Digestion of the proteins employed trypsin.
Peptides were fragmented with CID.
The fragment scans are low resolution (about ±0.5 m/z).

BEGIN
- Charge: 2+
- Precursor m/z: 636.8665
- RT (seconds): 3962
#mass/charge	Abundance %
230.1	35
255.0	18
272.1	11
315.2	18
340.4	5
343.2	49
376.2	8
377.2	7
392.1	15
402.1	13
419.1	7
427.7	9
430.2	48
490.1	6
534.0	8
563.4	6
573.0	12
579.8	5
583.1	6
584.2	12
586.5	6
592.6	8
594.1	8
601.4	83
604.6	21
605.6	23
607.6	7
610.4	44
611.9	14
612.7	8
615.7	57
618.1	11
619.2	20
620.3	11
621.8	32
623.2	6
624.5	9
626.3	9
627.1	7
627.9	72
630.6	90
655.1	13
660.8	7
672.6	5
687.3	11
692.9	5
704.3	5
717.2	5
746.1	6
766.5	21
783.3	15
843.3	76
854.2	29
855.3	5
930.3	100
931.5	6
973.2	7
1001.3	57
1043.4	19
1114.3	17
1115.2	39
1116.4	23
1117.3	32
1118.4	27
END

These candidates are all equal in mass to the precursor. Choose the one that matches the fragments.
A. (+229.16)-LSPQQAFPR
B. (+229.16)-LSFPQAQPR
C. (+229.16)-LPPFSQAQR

A
Match counts for b and y ions: 13 for A, 6 for B and 2 for C.

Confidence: near certain
Interpreted peaks: y2 = 272.1, y3 = 419.1, y4 = 490.1, y5 = 618.1, y6 = 746.1, y7 = 843.3, y8 = 930.3, b1 = 343.2, b2 = 430.2, b4 = 655.1, b5 = 783.3, b6 = 854.2, b7 = 1001.3, y2-NH3 = 255.0, a1 = 315.2, a2 = 402.1, p-H2O++ = 627.9, b6 iso1 = 855.3